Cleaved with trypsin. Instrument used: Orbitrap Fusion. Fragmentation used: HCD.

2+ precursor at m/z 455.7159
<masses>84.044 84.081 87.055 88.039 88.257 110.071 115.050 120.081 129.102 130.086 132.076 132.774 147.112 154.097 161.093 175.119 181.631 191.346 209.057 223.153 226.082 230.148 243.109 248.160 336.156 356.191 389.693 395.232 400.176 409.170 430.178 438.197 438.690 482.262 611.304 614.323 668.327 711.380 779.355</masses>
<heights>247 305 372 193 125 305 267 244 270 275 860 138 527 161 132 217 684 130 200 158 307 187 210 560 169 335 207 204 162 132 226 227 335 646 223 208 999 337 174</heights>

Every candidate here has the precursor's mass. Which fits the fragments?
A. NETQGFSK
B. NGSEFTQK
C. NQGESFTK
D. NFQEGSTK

NQGESFTK (C).

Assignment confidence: 99%
Peak labels:
mz,ion
84.044,imm E-H2O
84.081,imm K-NH3
87.055,a1+
120.081,imm F
129.102,y1-H2O+
130.086,y1-NH3+
147.112,y1+
226.082,b2-NH3+
230.148,y2-H2O+
243.109,b2+
248.160,y2+
336.156,internal-SFT
389.693,y7-H2O++
395.232,y3+
482.262,y4+
611.304,y5+
668.327,y6+
779.355,y7-NH3+